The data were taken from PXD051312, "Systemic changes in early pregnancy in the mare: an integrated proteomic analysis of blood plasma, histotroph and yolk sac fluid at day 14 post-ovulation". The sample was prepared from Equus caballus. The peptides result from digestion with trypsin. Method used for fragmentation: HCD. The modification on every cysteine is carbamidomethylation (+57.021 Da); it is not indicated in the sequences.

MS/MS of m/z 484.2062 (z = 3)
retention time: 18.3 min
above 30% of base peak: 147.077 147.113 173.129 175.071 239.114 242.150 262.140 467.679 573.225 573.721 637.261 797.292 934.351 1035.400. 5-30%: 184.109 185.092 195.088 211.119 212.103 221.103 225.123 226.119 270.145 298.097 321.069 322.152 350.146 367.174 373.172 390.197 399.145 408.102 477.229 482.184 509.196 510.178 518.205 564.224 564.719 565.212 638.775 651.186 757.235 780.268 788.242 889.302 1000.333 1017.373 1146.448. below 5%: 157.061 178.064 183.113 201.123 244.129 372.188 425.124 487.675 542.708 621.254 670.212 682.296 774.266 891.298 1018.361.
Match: SSLQTHCCSQDK (99%)
Mods: only the fixed ones | Chemical formula: C55H91N19O23S2 | Calculated mass: 1449.5977 Da | Mass error: -0.6 ppm | Matched intensity: 78% | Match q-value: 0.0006 | Neutral mass: 1449.597 Da | Peptide ends: one end was not made by the enzyme
Peak identities: a_2+ = 147.077; y_1+ = 147.113; b_2-H2O+ = 157.061; internal-SL-CO = 173.129; b_2+ = 175.071; internal-SL-H2O = 183.113; internal-SL = 201.123; internal-TH-CO = 211.119; internal-TH-H2O = 221.103; internal-TH = 239.114; internal-LQ = 242.150; y_2-H2O+ = 244.129; y_2+ = 262.140; b_3-H2O+ = 270.145; internal-HC = 298.097; internal-CC = 321.069; internal-QTH = 367.174; y_3-H2O+ = 372.188; y_3-NH3+ = 373.172; y_3+ = 390.197; y_6++ = 399.145; internal-CCS = 408.102; y_7++ = 467.679; y_4+ = 477.229; y_8-H2O++ = 509.196; y_8++ = 518.205; y_9-H2O++ = 573.225; y_9-NH3++ = 573.721; y_5+ = 637.261; y_10++ = 638.775; y_11++ = 682.296; y_6-NH3+ = 780.268; y_6+ = 797.292; y_7+ = 934.351; y_8+ = 1035.400